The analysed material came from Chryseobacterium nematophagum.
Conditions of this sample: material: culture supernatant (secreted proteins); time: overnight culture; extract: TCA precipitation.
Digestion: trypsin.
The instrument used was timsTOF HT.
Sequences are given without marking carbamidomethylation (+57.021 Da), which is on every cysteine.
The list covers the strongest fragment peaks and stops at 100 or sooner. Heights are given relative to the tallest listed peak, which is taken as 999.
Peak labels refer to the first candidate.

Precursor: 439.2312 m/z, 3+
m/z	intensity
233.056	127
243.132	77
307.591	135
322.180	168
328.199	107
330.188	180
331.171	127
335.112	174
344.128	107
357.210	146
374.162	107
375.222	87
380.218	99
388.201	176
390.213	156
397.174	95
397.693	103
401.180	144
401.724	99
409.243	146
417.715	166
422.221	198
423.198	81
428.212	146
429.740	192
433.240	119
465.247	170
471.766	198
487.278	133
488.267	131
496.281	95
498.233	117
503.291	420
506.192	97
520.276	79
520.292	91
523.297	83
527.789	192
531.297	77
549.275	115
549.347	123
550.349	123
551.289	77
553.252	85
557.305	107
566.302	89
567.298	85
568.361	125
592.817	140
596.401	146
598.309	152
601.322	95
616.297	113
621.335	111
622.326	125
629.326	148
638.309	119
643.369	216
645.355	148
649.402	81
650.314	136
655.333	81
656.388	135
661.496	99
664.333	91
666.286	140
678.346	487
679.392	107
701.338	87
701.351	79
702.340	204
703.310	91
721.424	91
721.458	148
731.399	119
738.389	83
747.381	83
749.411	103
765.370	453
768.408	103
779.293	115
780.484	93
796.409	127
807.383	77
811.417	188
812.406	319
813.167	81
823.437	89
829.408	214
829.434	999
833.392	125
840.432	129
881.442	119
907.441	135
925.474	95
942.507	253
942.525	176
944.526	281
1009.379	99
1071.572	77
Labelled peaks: 390.213 -> y3 | 643.369 -> y5 | 942.507 -> y8 | 471.766 -> y8^2 | 1071.572 -> y9 | 592.817 -> y10^2 | 829.434 -> b7 | 925.474 -> y8-NH3 | 811.417 -> b7-H2O | 812.406 -> b7-NH3
Suggested sequence: MLEIGERPWGK
Estimated confidence: confident
Mods: none; Elemental formula: C59H94N16O16S; Monoisotopic mass: 1314.6754 Da; Intensity explained: 18%; Bond coverage: 6 of 10; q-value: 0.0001; Measured neutral mass: 1314.672 Da